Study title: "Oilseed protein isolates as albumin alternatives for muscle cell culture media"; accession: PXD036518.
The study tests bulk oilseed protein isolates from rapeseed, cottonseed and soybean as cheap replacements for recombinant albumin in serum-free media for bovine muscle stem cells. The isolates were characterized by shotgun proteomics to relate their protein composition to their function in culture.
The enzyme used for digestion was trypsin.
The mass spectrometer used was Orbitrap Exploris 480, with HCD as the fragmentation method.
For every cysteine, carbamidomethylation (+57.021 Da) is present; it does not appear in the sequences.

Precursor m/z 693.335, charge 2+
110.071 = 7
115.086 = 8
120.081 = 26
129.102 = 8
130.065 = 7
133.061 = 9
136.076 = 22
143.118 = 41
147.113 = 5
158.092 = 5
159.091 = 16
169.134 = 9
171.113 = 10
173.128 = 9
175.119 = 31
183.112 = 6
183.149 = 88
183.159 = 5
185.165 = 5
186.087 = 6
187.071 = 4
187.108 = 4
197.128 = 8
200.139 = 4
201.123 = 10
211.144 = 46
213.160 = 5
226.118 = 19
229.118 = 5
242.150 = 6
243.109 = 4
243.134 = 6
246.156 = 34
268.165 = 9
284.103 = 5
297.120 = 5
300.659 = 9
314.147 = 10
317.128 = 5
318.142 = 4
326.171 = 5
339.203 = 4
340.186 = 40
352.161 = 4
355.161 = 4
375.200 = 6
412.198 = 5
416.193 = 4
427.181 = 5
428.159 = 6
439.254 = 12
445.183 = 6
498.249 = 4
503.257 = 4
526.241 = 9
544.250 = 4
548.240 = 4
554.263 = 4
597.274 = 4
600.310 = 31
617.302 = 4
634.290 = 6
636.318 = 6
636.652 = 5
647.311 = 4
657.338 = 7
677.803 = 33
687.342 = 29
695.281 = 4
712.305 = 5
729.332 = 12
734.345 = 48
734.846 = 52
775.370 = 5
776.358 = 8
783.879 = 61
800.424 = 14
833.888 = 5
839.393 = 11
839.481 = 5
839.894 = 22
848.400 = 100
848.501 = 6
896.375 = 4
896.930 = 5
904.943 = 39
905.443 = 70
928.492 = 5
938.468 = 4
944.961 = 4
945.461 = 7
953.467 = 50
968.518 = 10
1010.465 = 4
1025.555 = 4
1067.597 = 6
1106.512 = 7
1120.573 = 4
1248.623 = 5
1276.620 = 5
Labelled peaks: 133.061 is y1, 159.091 is W immonium, 186.087 is y2-H2O, 187.071 is y2-NH3, 243.109 is b2, 297.120 is b3-NH3, 314.147 is b3, 318.142 is y3, 427.181 is b4-H2O, 428.159 is b4-NH3, 445.183 is b4, 526.241 is b5-H2O, 544.250 is b5, 657.338 is b6, 712.305 is y6-NH3, 729.332 is y6
Proposed peptide: QNAMVLPQWNAN
Confidence in the match: possible
Neutral mass: 1384.655 Da